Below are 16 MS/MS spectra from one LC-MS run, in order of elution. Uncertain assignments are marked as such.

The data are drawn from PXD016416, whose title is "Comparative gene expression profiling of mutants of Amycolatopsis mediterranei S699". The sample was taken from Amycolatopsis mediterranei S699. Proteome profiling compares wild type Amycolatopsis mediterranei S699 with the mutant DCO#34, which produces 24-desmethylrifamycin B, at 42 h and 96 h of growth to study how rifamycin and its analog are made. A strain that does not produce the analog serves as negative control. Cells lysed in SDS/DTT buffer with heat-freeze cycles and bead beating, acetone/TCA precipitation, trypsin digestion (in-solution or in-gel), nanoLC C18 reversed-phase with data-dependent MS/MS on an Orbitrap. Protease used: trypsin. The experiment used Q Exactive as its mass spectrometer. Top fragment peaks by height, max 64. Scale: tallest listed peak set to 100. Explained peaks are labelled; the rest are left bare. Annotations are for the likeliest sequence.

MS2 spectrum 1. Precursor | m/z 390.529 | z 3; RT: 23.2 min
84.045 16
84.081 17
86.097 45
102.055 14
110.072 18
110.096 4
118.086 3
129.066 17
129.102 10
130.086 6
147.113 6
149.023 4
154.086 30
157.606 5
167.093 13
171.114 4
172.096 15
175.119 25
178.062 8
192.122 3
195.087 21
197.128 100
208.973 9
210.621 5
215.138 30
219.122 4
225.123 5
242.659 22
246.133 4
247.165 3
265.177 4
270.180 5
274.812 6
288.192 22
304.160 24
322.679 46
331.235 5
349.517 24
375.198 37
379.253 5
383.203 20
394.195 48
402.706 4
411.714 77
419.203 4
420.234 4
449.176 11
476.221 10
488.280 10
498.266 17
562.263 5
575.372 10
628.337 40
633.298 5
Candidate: no reliable match
Measured neutral mass: 1168.565 Da

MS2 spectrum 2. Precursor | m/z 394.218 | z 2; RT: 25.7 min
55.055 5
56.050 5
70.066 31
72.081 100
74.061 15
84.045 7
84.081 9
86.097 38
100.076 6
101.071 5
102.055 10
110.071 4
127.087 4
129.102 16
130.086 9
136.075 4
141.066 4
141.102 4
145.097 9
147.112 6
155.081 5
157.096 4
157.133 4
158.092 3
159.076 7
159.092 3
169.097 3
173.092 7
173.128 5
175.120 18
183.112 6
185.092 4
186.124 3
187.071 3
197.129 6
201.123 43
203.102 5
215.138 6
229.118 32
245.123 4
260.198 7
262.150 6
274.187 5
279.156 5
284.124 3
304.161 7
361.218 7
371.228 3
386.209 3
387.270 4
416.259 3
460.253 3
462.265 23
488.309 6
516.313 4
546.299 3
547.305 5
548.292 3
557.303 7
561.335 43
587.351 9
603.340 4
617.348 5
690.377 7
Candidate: no confident match
Measured neutral mass: 786.421 Da

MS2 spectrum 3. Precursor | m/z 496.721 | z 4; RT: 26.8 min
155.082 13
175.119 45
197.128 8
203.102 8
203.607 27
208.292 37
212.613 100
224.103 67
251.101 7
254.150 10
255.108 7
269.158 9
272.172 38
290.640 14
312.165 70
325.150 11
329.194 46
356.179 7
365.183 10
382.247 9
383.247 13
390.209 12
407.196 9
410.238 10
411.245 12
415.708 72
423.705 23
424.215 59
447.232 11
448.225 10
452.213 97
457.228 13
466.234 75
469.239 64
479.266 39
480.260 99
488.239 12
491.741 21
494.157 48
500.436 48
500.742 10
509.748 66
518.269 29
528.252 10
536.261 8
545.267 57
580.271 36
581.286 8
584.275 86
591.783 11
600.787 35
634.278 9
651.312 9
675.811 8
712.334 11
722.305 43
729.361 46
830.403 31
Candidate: not identified
Measured neutral mass: 1982.855 Da

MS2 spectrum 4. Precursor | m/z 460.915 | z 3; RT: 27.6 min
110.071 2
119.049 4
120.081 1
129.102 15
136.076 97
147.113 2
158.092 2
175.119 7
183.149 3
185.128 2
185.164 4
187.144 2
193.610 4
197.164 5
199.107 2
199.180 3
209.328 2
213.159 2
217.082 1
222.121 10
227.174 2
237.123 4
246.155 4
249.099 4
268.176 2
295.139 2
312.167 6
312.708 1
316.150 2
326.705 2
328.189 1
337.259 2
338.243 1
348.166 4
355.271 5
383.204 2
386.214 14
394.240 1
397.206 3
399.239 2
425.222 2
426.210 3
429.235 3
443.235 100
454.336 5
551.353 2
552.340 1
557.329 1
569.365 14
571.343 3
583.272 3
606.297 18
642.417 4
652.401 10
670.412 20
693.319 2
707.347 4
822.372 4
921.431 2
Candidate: no confident match
Measured neutral mass: 1379.723 Da

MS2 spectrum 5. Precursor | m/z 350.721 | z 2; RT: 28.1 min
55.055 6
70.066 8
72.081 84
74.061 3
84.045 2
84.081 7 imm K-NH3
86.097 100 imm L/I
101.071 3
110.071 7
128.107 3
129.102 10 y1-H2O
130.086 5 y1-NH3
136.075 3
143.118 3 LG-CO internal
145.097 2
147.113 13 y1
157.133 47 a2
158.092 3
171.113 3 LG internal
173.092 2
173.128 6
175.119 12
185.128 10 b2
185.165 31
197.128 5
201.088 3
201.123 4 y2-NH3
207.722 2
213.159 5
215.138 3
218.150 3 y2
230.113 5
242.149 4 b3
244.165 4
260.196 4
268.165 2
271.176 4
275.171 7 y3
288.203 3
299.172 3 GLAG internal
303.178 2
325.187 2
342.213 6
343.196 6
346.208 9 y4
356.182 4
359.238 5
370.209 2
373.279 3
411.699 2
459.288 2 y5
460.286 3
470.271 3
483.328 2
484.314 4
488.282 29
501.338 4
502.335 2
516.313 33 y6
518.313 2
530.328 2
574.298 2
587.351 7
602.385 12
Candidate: ALGLAGAK, fairly confident
Elemental formula: C31H57N9O9; Protein's organism: Amycolatopsis mediterranei; Measured neutral mass: 699.427 Da; Order not fixed by the main ion series: A1-L2

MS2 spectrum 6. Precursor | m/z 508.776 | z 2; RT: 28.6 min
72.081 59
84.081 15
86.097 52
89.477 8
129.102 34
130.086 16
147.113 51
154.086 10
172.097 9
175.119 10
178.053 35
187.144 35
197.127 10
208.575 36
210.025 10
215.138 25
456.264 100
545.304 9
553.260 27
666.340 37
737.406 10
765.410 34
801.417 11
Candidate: none found
Measured neutral mass: 1015.537 Da

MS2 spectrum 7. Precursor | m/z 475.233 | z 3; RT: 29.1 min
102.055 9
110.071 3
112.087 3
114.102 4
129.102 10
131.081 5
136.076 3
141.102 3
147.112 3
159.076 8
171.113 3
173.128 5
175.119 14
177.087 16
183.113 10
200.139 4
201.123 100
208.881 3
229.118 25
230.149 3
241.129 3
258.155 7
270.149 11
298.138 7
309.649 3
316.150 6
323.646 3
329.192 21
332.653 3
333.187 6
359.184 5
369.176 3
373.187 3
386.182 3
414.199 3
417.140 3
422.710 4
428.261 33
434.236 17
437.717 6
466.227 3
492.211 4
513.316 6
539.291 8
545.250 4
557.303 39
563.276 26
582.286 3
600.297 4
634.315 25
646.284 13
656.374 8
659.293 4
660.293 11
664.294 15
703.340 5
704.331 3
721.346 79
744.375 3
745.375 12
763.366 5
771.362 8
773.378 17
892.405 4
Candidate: unidentified
Measured neutral mass: 1422.677 Da

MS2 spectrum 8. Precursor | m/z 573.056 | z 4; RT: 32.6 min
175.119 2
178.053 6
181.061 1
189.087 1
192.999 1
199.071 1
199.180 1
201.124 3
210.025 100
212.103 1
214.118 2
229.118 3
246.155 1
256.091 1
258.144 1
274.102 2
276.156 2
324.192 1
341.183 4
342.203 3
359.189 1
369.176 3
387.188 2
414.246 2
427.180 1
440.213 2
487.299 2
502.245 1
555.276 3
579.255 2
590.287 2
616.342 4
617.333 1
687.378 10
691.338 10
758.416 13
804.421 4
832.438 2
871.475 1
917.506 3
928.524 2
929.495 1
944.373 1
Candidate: no peptide assigned
Measured neutral mass: 2288.195 Da

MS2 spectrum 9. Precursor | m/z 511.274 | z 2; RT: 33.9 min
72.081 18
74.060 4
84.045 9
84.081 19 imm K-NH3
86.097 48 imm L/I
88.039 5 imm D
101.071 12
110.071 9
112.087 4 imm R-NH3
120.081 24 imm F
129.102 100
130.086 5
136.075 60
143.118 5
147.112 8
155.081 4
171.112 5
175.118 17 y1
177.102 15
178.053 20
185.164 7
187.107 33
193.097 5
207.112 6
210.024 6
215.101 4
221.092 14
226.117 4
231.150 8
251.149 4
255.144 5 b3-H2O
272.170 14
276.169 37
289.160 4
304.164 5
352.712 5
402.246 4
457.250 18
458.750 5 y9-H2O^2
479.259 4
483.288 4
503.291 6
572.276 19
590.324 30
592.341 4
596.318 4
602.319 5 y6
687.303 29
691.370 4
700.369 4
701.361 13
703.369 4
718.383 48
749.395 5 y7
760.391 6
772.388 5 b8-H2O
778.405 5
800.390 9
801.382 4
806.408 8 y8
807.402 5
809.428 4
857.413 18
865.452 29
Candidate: SKGFADALGR, tentative
Measured neutral mass: 1020.533 Da

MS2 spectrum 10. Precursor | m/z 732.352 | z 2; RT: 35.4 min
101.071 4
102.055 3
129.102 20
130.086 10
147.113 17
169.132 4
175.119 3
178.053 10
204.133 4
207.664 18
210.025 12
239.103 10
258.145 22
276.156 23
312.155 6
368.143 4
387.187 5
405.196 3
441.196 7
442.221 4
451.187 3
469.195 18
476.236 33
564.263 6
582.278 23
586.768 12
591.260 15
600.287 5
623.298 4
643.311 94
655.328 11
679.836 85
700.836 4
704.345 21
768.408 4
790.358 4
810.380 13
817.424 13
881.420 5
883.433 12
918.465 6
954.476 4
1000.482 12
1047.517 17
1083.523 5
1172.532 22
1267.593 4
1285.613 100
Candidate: none found
Measured neutral mass: 1462.689 Da

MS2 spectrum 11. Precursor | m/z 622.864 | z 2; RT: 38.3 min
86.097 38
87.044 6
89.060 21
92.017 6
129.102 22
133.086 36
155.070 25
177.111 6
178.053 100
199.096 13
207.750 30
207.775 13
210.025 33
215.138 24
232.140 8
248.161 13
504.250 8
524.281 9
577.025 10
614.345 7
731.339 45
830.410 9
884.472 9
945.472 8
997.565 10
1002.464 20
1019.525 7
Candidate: unassigned
Measured neutral mass: 1243.713 Da

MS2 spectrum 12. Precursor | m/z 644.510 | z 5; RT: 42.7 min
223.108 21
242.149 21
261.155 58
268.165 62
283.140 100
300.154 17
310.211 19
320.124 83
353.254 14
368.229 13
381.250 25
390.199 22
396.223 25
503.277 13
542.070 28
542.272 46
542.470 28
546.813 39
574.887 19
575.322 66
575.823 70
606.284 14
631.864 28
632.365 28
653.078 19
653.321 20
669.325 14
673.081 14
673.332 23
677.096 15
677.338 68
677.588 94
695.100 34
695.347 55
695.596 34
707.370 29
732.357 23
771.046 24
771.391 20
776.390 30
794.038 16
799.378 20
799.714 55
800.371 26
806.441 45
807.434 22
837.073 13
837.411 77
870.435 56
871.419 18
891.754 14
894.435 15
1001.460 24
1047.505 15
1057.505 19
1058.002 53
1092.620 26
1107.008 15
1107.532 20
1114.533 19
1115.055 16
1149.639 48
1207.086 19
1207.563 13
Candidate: unassigned
Measured neutral mass: 3217.514 Da

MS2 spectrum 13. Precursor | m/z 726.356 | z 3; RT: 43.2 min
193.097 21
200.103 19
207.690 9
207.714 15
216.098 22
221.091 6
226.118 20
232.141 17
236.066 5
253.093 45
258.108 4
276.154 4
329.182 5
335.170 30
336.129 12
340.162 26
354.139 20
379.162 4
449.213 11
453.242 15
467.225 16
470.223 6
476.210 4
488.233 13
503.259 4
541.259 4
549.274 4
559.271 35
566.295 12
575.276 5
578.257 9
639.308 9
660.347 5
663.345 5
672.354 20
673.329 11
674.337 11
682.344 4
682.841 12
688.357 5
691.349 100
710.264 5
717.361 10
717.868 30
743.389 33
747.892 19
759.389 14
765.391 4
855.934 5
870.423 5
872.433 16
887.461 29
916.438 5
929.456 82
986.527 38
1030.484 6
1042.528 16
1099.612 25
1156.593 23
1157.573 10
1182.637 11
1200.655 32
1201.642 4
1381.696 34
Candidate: none found
Measured neutral mass: 2176.046 Da

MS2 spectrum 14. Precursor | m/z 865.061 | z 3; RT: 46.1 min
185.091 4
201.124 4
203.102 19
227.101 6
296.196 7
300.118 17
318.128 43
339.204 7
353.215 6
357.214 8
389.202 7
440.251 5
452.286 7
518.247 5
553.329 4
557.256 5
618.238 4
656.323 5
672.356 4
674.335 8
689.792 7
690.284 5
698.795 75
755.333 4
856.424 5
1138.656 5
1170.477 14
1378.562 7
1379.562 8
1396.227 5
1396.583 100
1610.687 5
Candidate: not identified
Measured neutral mass: 2592.161 Da

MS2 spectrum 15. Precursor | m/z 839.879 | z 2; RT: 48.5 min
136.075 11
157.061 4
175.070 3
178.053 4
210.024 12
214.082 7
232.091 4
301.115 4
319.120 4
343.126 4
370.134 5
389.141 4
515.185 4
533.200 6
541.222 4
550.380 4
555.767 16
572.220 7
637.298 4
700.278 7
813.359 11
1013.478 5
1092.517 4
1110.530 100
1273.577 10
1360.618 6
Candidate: none found
Measured neutral mass: 1677.743 Da

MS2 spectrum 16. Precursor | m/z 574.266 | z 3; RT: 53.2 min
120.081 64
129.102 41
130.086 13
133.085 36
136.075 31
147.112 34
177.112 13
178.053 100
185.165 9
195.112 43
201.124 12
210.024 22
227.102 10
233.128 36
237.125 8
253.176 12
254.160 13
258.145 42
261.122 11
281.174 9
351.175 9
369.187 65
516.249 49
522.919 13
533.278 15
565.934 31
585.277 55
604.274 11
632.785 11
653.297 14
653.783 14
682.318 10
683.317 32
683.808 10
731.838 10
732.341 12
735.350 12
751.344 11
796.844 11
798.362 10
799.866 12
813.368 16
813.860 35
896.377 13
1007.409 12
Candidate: unassigned
Measured neutral mass: 1719.776 Da